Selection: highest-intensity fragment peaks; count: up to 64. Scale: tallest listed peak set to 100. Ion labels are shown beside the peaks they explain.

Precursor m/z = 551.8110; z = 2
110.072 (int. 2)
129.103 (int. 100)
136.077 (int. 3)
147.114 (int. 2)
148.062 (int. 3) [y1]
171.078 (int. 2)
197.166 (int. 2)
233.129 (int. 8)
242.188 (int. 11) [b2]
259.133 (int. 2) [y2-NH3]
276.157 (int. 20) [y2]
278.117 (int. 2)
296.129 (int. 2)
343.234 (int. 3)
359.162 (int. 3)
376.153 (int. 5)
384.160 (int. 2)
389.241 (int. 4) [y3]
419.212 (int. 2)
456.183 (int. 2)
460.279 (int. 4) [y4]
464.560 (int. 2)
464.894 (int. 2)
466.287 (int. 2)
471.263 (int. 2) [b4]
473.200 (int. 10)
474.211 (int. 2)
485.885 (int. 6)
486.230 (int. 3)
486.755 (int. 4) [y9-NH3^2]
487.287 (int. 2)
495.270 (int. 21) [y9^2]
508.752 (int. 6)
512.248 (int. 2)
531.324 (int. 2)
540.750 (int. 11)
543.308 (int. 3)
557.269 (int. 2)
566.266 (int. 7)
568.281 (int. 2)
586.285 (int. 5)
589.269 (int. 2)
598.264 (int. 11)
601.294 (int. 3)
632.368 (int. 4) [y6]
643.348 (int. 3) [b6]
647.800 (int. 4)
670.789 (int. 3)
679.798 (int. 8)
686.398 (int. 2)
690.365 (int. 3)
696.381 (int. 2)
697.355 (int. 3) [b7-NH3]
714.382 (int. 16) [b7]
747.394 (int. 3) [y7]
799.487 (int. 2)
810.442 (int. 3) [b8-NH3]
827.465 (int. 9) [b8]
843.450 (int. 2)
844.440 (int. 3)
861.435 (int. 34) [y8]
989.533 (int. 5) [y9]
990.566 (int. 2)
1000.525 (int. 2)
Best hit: IKNDTAAIKE
Confidence: 0.99
Molecular formula: C47H83N13O17; Calculated monoisotopic mass: 1101.6030 Da; Cleavages seen: 8 of 9; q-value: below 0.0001; Order taken from the database: T5-A6

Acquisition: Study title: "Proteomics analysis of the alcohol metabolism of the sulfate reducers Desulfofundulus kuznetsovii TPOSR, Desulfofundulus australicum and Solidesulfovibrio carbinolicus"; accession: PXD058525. Recorded for this sample: material: cells; genotype: wild type; treatment: electron donor: methanol; dose: 20 mM; medium: sulfate basal medium with cobalt and vitamin B12; time: mid-exponential phase. Peptides were produced with trypsin as the protease. Measured on Orbitrap Exploris 480 (HCD).